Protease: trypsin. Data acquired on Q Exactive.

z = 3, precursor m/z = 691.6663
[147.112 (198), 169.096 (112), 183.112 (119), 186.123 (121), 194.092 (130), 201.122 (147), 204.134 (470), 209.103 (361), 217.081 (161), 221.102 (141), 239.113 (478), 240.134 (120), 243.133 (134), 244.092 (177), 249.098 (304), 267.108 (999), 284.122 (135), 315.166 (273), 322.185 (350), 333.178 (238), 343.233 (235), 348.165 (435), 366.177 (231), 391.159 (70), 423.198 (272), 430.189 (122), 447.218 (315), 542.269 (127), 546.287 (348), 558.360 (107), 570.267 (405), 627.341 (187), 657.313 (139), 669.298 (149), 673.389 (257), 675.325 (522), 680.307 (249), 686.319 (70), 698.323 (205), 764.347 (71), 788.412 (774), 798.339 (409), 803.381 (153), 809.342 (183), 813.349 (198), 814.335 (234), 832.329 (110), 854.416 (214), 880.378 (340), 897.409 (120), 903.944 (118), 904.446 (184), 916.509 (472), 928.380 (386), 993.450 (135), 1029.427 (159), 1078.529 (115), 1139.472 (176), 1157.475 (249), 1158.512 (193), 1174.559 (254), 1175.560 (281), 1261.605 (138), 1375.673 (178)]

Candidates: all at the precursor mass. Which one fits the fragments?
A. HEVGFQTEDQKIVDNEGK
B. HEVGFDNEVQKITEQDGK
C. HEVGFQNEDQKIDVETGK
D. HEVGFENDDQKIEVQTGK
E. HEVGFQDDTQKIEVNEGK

E. Matched b and y ions stand at 12 for A, 10 for B, 11 for C, 10 for D and 21 for E.

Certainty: 99%
Assigned peaks: 267.108 is b(2), 788.412 is y(7), 675.325 is y(6), 239.113 is a(2), 916.509 is y(8), 204.134 is y(2), 348.165 is b(3)-H2O, 570.267 is b(5), 928.380 is b(8), 546.287 is y(5), 447.218 is y(4), 249.098 is b(2)-H2O, 315.166 is y(3)-H2O, 423.198 is b(4), 680.307 is b(6)-H2O, 1157.475 is b(10), 333.178 is y(3), 366.177 is b(3), 854.416 is y(15) 2+, 698.323 is b(6), 147.112 is y(1), 813.349 is b(7), 904.446 is y(16) 2+ 13C, 1375.673 is y(12), 244.092 is QD internal, 1139.472 is b(10)-H2O, 217.081 is DT internal, 1029.427 is b(9), 657.313 is y(6)-H2O, 243.133 is IE internal, 542.269 is a(5), 430.189 is y(4)-NH3, 186.123 is y(2)-H2O, 903.944 is y(16) 2+, 764.347 is b(13) 2+, 391.159 is FQD internal